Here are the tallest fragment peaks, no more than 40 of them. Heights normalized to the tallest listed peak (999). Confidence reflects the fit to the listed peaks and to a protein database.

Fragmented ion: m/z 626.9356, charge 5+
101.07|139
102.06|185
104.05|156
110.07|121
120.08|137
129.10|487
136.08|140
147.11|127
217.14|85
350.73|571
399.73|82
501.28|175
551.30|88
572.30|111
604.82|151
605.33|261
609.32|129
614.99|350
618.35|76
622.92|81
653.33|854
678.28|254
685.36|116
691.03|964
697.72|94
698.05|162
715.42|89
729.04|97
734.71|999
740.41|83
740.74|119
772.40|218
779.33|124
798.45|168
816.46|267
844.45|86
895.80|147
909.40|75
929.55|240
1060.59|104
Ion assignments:
y6^2	350.73
y9^2	501.28
y15^3	572.30
y16^3	614.99
y17^3	653.33
y18^3	691.03
y19^3	734.71
y20^3	772.40
y24^3	895.80
b7	715.42
b8	816.46
b9	929.55
b10	1060.59
y12-NH3^2	685.36
b8-H2O	798.45
b8-H2O^2	399.73
immonium Q	101.07
immonium E	102.06
immonium M	104.05
immonium F	120.08
Leading candidate: IGFKPTATLMIDQQTVNRDGEDARLKGR
Confidence: 0.90
Next best: nothing close
Modifications: none
Precursor error: +2.0 ppm
Share of listed intensity explained: 68%
From protein: Chorismate synthase (aroC, B2UNJ5)
Residues: 298-325
Protein's organism: Akkermansia muciniphila
Residues the ladder does not order: I1-K4, P5-A7, Q14-D19, G20-D22, A23-R28

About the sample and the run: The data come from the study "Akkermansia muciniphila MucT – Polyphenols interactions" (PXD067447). The sample analysed here came from Akkermansia muciniphila ATCC BAA-835. Sample conditions: strain: MucT (ATCC BAA-835); material: cells; medium: basal medium; treatment: vehicle control; time: 21 h. For digestion, trypsin was used. Fragmentation by HCD; spectra measured on Orbitrap Exploris 480.